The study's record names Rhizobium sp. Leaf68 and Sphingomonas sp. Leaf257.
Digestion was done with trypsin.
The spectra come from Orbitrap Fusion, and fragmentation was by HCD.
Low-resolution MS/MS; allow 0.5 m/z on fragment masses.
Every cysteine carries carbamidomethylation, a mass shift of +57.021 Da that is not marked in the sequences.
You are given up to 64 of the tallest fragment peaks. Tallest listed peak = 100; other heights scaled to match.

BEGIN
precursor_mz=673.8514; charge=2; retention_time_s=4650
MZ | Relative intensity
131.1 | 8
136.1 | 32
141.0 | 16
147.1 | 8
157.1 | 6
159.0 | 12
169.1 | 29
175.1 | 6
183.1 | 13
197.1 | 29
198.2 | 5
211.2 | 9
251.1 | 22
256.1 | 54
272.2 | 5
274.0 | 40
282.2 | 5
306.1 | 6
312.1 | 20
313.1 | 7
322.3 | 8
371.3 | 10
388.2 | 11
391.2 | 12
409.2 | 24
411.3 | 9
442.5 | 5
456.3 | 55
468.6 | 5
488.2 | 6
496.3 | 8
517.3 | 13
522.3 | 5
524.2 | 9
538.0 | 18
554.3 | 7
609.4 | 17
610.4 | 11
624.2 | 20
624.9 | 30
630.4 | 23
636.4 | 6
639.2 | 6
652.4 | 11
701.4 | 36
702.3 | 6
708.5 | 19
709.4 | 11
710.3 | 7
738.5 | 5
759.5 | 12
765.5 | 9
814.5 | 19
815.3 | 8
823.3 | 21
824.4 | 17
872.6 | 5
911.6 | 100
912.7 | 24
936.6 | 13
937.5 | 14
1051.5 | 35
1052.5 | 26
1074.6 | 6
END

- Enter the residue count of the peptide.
  12 residues.

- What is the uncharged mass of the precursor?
  The m/z less the proton mass (1.00728), all multiplied by 2, is 1345.688 Da.

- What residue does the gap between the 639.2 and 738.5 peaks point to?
  The difference is 99.3, which corresponds to valine (V), residue mass 99.1.

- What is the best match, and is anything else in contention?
  VPVDLDVASEFR - 99%

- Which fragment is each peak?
  y1-H2O (157.1), a2 (169.1), y1 (175.1), b2 (197.1), y2 (322.3), b4 (411.3), a5 (496.3), b5 (524.2), y5 (609.4), y11 2+ (624.2), b6 (639.2), y6 (708.5), y6 M+1 (709.4), b7 (738.5), y7 (823.3), y8 (936.6), y9 (1051.5), y9 M+1 (1052.5)

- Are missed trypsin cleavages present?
  No, none.

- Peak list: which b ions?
  b2, b4, b5, b6 and b7.